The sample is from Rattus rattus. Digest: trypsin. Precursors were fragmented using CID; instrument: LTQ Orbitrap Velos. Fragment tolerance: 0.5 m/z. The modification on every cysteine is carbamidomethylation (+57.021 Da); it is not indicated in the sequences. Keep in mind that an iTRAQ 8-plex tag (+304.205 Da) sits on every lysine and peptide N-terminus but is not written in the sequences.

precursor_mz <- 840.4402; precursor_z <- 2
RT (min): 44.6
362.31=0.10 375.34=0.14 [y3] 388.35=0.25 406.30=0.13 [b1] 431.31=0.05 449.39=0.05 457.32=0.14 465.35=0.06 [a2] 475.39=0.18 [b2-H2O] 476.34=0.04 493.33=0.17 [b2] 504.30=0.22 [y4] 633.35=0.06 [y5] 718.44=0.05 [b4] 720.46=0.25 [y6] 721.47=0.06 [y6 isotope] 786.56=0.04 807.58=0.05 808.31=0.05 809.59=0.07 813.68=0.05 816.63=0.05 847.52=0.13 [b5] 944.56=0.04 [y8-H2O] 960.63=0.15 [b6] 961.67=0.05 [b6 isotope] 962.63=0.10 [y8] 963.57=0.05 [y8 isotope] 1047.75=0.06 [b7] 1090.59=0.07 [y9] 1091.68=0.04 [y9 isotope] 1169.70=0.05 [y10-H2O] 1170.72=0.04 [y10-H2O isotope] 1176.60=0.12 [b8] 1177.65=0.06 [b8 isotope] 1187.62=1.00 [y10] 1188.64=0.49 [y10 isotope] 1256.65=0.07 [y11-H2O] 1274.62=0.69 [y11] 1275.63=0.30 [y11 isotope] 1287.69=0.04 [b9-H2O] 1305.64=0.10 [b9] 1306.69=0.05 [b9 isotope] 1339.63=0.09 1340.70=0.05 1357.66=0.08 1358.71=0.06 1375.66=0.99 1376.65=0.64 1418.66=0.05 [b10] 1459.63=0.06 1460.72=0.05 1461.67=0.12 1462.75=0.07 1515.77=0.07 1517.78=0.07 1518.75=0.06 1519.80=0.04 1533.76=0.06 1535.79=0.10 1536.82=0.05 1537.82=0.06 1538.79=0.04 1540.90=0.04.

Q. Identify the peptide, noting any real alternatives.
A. TSPQELSEELSR - very high

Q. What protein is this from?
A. HECT-type E3 ubiquitin transferase (Nedd4l, A0A0G2JUY1, Rattus norvegicus), residues 568 to 579.

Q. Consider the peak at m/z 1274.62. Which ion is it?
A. The identity of the m/z 1274.62 peak is y11: the last 11 residues (SPQELSEELSR), charge 1+.